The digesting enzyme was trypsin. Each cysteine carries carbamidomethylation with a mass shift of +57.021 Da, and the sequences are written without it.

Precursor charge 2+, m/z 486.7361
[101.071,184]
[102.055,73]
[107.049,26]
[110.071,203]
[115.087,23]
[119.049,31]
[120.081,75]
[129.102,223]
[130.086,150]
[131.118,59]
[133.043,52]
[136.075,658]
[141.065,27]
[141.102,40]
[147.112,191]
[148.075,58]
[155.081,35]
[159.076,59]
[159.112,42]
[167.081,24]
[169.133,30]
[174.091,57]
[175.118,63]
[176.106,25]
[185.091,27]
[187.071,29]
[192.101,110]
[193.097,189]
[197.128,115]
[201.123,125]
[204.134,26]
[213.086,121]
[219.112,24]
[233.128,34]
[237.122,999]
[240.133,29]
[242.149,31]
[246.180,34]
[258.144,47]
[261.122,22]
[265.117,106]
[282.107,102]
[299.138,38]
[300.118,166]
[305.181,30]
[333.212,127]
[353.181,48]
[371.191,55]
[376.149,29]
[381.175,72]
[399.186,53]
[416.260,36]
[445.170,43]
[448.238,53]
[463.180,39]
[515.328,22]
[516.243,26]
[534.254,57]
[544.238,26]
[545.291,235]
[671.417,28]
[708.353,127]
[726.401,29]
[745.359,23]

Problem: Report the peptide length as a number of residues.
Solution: Residue count: 8.

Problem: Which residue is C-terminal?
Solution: Lysine, written K.

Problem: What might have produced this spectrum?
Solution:
- TYYPDSVK, high

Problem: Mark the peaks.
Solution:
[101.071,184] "unassigned"
[102.055,73] "unassigned"
[107.049,26] "unassigned"
[110.071,203] "unassigned"
[115.087,23] "unassigned"
[119.049,31] "unassigned"
[120.081,75] "unassigned"
[129.102,223] "y(1)-18"
[130.086,150] "y(1)-17"
[131.118,59] "unassigned"
[133.043,52] "unassigned"
[136.075,658] "immonium Y"
[141.065,27] "unassigned"
[141.102,40] "unassigned"
[147.112,191] "y(1)"
[148.075,58] "unassigned"
[155.081,35] "unassigned"
[159.076,59] "unassigned"
[159.112,42] "unassigned"
[167.081,24] "unassigned"
[169.133,30] "unassigned"
[174.091,57] "unassigned"
[175.118,63] "unassigned"
[176.106,25] "unassigned"
[185.091,27] "PD-28 internal"
[187.071,29] "unassigned"
[192.101,110] "unassigned"
[193.097,189] "unassigned"
[197.128,115] "unassigned"
[201.123,125] "unassigned"
[204.134,26] "unassigned"
[213.086,121] "PD internal"
[219.112,24] "unassigned"
[233.128,34] "YP-28 internal"
[237.122,999] "a(2)"
[240.133,29] "unassigned"
[242.149,31] "unassigned"
[246.180,34] "y(2)"
[258.144,47] "unassigned"
[261.122,22] "YP internal"
[265.117,106] "b(2)"
[282.107,102] "PDS-18 internal"
[299.138,38] "unassigned"
[300.118,166] "PDS internal"
[305.181,30] "unassigned"
[333.212,127] "y(3)"
[353.181,48] "unassigned"
[371.191,55] "unassigned"
[376.149,29] "YPD internal"
[381.175,72] "unassigned"
[399.186,53] "PDSV internal"
[416.260,36] "unassigned"
[445.170,43] "unassigned"
[448.238,53] "y(4)"
[463.180,39] "YPDS internal"
[515.328,22] "unassigned"
[516.243,26] "unassigned"
[534.254,57] "unassigned"
[544.238,26] "unassigned"
[545.291,235] "y(5)"
[671.417,28] "unassigned"
[708.353,127] "y(6)"
[726.401,29] "unassigned"
[745.359,23] "unassigned"

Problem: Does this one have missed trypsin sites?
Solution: Missed cleavages: none.

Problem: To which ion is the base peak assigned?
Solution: At m/z 237.122 the ion is a(2), which denotes the first 2 residues (TY), charge 1+, minus CO.